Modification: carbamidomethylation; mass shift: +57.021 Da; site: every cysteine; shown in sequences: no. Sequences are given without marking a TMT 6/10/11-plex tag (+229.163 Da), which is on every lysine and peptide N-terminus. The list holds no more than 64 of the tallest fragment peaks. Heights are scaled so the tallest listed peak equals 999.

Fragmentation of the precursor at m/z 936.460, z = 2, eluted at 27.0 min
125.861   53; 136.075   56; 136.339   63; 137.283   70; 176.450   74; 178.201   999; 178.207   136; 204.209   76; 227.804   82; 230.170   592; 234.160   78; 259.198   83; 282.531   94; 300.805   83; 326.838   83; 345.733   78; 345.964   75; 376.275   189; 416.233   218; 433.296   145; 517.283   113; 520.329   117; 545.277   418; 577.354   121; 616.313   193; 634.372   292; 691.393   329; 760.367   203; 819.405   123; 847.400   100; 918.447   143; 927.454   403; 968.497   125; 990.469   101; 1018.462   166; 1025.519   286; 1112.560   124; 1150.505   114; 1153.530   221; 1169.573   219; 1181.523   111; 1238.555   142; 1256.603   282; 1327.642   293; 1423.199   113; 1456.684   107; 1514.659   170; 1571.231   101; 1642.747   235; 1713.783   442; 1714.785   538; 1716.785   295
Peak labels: 230.170 (tag ion); 545.277 (b3); 927.454 (p-H2O^2+); 691.393 (y6); 1327.642 (y14); 634.372 (y5); 1025.519 (y10); 1256.603 (y13); 1153.530 (a11); 1169.573 (y12); 416.233 (b2); 760.367 (b6); 616.313 (b4); 376.275 (y1); 1018.462 (b10); 433.296 (y2); 1238.555 (b12); 968.497 (y9); 1112.560 (y11); 819.405 (a7); 577.354 (y4); 520.329 (y3); 517.283 (a3); 1181.523 (b11); 1456.684 (y15); 990.469 (a10); 847.400 (b7); 259.198 (a1); 136.075 (imm. Y)
Best match: GEEASGSGGGYGGGSGK (near certain, 99%)
Calculated mass: 1870.9063 Da
Cleavages seen: 14 of 16
Taxon: Homo sapiens
Observed mass: 1870.905 Da
Order not shown by the fragments: G1-E2

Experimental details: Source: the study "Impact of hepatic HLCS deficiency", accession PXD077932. Sample origin: Mus musculus. Enzymatic digestion was performed using trypsin. MS/MS on Orbitrap Fusion Lumos, fragmentation by HCD.